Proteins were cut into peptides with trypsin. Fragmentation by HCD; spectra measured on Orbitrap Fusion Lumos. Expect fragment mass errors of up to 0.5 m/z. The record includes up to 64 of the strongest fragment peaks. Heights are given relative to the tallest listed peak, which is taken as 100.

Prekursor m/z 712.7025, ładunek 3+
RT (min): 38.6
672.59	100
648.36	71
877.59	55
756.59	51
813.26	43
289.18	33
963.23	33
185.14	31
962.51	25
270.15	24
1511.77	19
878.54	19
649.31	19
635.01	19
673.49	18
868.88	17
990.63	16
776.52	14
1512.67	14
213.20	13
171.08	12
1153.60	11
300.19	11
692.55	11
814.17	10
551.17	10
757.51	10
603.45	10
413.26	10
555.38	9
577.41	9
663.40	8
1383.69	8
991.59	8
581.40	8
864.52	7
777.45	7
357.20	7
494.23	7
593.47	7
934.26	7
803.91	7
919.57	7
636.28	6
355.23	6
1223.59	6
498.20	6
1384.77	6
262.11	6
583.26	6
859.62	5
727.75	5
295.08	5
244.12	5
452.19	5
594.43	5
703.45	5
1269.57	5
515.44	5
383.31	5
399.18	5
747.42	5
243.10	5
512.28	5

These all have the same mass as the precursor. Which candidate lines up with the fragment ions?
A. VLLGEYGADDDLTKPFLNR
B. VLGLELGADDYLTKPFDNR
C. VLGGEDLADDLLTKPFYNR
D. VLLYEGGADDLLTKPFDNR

Choice B, VLGLELGADDYLTKPFDNR. For the b and y ions, the match counts are 8 for A, 22 for B, 7 for C and 9 for D.

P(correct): 99%
Assigned peaks: {"y2 +NR": 289.18, "y4 +FD": 551.17, "y5 +P": 648.36, "y6 +K": 776.52, "y8 +LT": 990.63, "y9 +Y": 1153.60, "y9^2": 577.41, "y10^2 +D": 635.01, "y11 +D": 1383.69, "y11^2": 692.55, "y13 +GA": 1511.77, "y13^2": 756.59, "y14^2 +L": 813.26, "y16^2 +LE": 934.26, "y17^2 +G": 962.51, "b2 +VL": 213.20, "b3 +G": 270.15, "b4 +L": 383.31, "b5 +E": 512.28, "y13-H2O^2": 747.42, "y14-H2O^2": 803.91, "a2": 185.14, "y7 or y15^2": 877.59, "y5+i": 649.31, "y6+i": 777.45, "y8+i": 991.59, "y11+i": 1384.77, "y13+i": 1512.67}